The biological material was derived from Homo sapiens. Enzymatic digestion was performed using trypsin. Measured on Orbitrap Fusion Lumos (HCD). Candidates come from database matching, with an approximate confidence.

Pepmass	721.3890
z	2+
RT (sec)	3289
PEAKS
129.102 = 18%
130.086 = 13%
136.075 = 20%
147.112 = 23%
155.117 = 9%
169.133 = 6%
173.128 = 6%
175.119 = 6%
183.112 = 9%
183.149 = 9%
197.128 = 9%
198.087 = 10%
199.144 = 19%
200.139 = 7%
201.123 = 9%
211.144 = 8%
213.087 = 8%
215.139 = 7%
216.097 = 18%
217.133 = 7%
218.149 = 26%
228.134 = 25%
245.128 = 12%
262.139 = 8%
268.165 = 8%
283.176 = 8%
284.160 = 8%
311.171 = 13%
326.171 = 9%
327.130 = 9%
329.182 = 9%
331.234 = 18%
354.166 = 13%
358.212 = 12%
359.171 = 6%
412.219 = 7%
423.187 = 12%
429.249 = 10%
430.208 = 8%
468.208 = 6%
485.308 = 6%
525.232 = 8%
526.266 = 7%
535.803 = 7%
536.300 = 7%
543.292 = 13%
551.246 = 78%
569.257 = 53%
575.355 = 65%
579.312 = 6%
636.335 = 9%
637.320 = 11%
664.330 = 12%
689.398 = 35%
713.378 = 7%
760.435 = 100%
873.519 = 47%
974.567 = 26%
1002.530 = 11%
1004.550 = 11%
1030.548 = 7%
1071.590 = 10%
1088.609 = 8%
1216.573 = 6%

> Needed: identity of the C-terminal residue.
That is lysine (K).

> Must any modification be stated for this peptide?
Yes. Modification entry: cyclisation to pyroglutamate on the N-terminus.

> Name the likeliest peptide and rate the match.
[Gln->pyro-Glu]-QELNTLANPFLAK
P(correct): 99%

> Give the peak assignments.
* 760.435 = y7
* 551.246 = b5-H2O
* 575.355 = y5
* 569.257 = b5
* 873.519 = y8
* 689.398 = y6
* 974.567 = y9
* 218.149 = y2
* 228.134 = int(LN)
* 147.112 = y1
* 129.102 = y1-H2O
* 331.234 = y3
* 216.097 = int(NT)
* 354.166 = b3
* 130.086 = y1-NH3
* 311.171 = int(LNT-H2O)
* 664.330 = b6-H2O
* 245.128 = int(PF)
* 358.212 = int(PFL)
* 1071.590 = y10-NH3
* 429.249 = int(PFLA)
* 198.087 = int(NT-H2O)
* 197.128 = int(TL-H2O)
* 326.171 = a3
* 329.182 = int(LNT)
* 201.123 = y2-NH3
* 213.087 = a2
* 1088.609 = y10
* 430.208 = int(ANPF)
* 536.300 = y10-NH3(2+)
* 535.803 = y10-H2O(2+)
* 215.139 = int(TL)
* 217.133 = int(PF-CO)
* 200.139 = y2-H2O
* 359.171 = int(NPF)
* 468.208 = b4

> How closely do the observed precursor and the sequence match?
Theoretical m/z 721.3879; mass error +1.5 ppm.

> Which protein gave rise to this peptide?
Alpha-hemoglobin-stabilizing protein (AHSP, Q9NZD4), residues 72 to 84.